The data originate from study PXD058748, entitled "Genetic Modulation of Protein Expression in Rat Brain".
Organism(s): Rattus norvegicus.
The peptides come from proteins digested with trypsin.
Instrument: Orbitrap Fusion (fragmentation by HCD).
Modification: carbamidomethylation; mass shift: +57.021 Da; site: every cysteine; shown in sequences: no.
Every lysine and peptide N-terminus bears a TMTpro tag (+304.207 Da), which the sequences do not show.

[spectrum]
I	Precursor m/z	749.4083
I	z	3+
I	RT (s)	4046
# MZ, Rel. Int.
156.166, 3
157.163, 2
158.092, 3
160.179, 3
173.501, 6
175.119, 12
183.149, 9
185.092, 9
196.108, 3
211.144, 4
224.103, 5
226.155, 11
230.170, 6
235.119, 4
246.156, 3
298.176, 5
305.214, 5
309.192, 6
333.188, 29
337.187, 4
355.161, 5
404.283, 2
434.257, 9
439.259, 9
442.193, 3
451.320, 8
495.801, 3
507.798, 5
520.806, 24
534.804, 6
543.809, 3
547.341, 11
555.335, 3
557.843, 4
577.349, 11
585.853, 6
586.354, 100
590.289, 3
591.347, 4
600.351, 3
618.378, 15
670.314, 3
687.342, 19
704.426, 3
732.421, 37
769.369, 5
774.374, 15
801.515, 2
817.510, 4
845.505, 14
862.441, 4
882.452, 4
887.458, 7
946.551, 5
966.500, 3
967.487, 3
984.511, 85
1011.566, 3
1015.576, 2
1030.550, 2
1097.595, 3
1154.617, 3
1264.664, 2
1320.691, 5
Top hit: QLANITM[Oxidation]GLPLSPAADSAR
ID confidence: 99%
Theoretical neutral mass: 2245.2061 Da
Mass error: -1.4 ppm
From protein: WD repeat-containing protein 7 (Wdr7, Q9ERH3)
Location: 1233-1251
Neutral mass: 2245.203 Da
Peaks accounted for:
158.092,y1-NH3
175.119,y1
246.156,y2
298.176,internal PLS
305.214,cleaved tag
333.188,y3
355.161,internal PAAD
442.193,internal PAADS
590.289,y6
670.314,y7-NH3
687.342,y7
774.374,y8
887.458,y9
966.500,y10-H2O
967.487,y10-NH3
984.511,y10
1097.595,y11
1154.617,y12